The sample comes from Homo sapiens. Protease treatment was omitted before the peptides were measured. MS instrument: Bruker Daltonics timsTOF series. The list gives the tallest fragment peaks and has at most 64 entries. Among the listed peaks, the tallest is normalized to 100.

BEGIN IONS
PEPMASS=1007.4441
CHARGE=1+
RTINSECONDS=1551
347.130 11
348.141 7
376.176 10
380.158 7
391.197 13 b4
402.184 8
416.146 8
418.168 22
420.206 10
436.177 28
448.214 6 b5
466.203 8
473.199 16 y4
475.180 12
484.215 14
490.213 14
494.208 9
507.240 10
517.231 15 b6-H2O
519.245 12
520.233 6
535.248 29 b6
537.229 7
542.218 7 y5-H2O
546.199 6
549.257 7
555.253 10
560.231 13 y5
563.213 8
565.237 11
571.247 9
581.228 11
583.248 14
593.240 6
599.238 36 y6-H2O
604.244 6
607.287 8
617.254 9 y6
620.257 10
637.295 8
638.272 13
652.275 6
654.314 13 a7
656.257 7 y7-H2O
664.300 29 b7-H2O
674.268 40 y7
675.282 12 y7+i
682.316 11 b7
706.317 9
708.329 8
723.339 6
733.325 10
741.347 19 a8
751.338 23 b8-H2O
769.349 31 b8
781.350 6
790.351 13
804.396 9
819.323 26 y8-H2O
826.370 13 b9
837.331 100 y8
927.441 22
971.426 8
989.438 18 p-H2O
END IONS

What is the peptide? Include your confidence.
AVYGGSFSGY - 99%

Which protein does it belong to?
Immunoglobulin heavy variable 4-34 (IGHV4-34, P06331), residues 49 to 58.

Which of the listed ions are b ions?
b4, b5, b6, b7, b8 and b9.

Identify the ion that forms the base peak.
m/z 837.331: y8, the last 8 residues (YGGSFSGY), charge 1+.